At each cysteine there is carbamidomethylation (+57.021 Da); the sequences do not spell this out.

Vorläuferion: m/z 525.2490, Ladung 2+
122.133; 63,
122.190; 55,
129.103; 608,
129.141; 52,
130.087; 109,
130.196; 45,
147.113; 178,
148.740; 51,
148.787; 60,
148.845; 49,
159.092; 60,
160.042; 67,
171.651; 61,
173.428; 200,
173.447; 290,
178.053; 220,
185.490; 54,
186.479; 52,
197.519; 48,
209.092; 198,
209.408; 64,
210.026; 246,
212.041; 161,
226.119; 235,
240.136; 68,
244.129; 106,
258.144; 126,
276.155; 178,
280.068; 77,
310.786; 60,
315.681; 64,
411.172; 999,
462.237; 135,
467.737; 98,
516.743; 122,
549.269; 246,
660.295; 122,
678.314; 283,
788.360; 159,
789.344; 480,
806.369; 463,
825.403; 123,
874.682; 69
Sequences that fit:
1) DKQESWEK (fairly confident)
Modifications: none | Chemical formula: C45H68N12O17 | Calculated mass: 1048.4825 Da | Error: +0.9 ppm | Explained intensity: 51% | Bonds covered: 7 of 7 | Neutral mass: 1048.483 Da
Fragment ions: 129.103 -> y1-H2O, 130.087 -> y1-NH3, 147.113 -> y1, 159.092 -> imm(W), 226.119 -> b2-H2O, 244.129 -> b2, 258.144 -> y2-H2O, 276.155 -> y2, 462.237 -> y3, 467.737 -> y7^2, 516.743 -> precursor-NH3^2, 549.269 -> y4, 660.295 -> y5-H2O, 678.314 -> y5, 788.360 -> y6-H2O, 789.344 -> y6-NH3, 806.369 -> y6

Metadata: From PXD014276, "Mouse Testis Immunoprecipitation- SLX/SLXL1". The biological source of the sample is Mus musculus. Experimental condition: material: testis lysate; treatment: SLX/SLXL1 antibody immunoprecipitation. The enzyme used for digestion was trypsin. Ion dissociation was performed by HCD.